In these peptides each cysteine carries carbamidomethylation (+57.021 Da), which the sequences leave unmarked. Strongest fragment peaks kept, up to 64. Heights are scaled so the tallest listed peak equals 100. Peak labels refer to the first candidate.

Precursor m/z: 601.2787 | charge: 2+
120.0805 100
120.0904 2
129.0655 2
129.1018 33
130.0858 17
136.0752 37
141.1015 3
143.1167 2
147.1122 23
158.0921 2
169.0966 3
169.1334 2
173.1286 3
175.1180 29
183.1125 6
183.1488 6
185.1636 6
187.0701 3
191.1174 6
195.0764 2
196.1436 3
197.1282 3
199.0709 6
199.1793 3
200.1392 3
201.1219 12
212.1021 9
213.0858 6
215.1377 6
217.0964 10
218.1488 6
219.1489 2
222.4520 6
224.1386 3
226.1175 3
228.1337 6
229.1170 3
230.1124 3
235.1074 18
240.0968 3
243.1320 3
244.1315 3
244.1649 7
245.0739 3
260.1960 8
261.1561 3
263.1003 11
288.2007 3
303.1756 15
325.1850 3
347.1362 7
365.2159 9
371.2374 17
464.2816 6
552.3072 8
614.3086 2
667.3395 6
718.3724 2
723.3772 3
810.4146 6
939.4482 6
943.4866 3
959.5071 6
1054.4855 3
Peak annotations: 147.1122 -> y1 +K | 218.1488 -> y2 +A | 365.2159 -> y3 +F | 464.2816 -> y4 +V | 723.3772 -> y6 +MQ | 810.4146 -> y7 +S | 939.4482 -> y8 +E | 1054.4855 -> y9 +D | 263.1003 -> b2 +FD | 129.1018 -> y1-H2O | 130.0858 -> y1-NH3 | 200.1392 -> y2-H2O | 201.1219 -> y2-NH3 | 235.1074 -> a2 | 228.1337 -> int(QV) | 245.0739 -> int(DE) | 347.1362 -> int(SMQ) | 120.0805 -> imm(F)
Ranking:
1) FDESMQVFAK, 99%
Modifications: none
Molecular formula: C54H80N12O17S
Theoretical neutral mass: 1200.5485 Da
Intensity explained: 50%
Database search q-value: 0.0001

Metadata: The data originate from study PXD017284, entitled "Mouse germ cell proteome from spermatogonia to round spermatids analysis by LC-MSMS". The biological source of the sample is Mus musculus. Recorded for this sample: material: male germ cells; fraction: fraction 1. Enzyme: trypsin. Acquisition: HCD on Q Exactive HF.